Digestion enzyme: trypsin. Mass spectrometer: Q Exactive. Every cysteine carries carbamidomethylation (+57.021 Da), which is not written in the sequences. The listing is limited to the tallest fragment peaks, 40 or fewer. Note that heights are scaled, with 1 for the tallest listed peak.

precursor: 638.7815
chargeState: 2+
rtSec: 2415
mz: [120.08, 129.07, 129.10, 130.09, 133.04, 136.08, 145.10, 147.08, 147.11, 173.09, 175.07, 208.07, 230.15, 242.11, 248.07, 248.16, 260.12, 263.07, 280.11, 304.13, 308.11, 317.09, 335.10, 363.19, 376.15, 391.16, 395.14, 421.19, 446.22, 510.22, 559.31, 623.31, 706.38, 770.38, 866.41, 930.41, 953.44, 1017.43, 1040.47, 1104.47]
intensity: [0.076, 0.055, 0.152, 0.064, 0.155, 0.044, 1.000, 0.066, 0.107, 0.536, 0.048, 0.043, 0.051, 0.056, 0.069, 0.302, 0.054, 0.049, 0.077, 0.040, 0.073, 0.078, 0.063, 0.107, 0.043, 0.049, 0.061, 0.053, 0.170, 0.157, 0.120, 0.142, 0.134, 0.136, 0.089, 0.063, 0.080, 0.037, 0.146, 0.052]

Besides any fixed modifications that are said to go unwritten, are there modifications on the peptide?
Yes, this peptide carries oxidation on M8.

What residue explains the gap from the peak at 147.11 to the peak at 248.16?
They sit 101.05 apart, and that matches threonine (T) (residue mass 101.05).

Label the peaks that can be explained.
147.11 y(1)+ +K, 248.16 y(2)+ +T, 363.19 y(3)+ +D, 510.22 y(4)+ +M(ox), 623.31 y(5)+ +L, 770.38 y(6)+ +F, 930.41 y(7)+ +C, 1017.43 y(8)+ +S, 1104.47 y(9)+ +S, 173.09 b(2)+ +TA, 260.12 b(3)+ +S, 129.10 y(1)-H2O+, 130.09 y(1)-NH3+, 230.15 y(2)-H2O+, 446.22 y(4)-CH4SO+, 559.31 y(5)-CH4SO+, 706.38 y(6)-CH4SO+, 866.41 y(7)-CH4SO+, 953.44 y(8)-CH4SO+, 1040.47 y(9)-CH4SO+, 242.11 b(3)-H2O+, 145.10 a(2)+, 147.08 internal-SS-CO, 175.07 internal-SS, 248.07 internal-SC, 263.07 internal-M(ox)D, 280.11 internal-CF-CO, 308.11 internal-CF, 317.09 internal-SSC-H2O, 335.10 internal-SSC, 376.15 internal-LM(ox)D, 395.14 internal-SCF, 421.19 internal-CFL, 120.08 Imm-F, 133.04 Imm-C(cam)

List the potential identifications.
TASSCFLM(ox)DTK 99%

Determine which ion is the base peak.
The peak at m/z 145.10 is the ion a(2)+, which here means the first 2 residues (TA), charge 1+, minus CO.

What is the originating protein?
Phosphate acetyltransferase (pta, Q73RP3), residues 149 to 159.

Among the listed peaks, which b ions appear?
b2 and b3.